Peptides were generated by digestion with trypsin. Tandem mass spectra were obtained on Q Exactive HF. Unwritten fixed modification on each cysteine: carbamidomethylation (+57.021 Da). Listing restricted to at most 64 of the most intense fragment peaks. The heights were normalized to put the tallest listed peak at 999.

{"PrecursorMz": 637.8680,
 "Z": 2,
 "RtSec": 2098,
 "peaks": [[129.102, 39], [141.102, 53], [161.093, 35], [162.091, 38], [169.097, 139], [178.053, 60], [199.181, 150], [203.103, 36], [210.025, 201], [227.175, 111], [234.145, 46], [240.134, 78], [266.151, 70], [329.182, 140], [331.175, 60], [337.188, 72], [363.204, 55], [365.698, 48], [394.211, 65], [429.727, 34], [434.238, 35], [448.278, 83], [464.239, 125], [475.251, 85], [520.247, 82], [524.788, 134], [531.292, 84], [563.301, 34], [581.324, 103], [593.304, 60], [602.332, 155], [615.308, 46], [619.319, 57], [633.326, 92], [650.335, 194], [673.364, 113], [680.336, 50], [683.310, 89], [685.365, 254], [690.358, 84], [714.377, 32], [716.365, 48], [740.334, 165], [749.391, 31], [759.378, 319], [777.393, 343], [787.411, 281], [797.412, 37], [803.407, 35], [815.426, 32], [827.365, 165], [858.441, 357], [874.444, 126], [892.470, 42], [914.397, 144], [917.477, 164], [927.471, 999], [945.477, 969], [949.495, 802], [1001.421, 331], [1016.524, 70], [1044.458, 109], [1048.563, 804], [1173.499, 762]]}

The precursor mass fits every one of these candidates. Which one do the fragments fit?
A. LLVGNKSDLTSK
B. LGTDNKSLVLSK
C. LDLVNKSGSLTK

LLVGNKSDLTSK, option A. Compare the matched b and y ions: 11 for A, 3 for B and 2 for C.

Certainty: very high
Explained peaks: 234.145 y2, 448.278 y4, 563.301 y5, 650.335 y6, 892.470 y8, 949.495 y9, 475.251 y9++, 1048.563 y10, 524.788 y10++, 581.324 y11++, 227.175 b2, 129.102 y1-H2O, 199.181 a2
Another precursor seems to contribute: APPPPAAAGGASPAAA (2+, m/z 637.33): 161.093 y2, 169.097 b2, 266.151 b3, 329.182 y4, 363.204 b4, 531.292 b6, 602.332 b7, 673.364 b8, 787.411 b10, 858.441 b11, 945.477 b12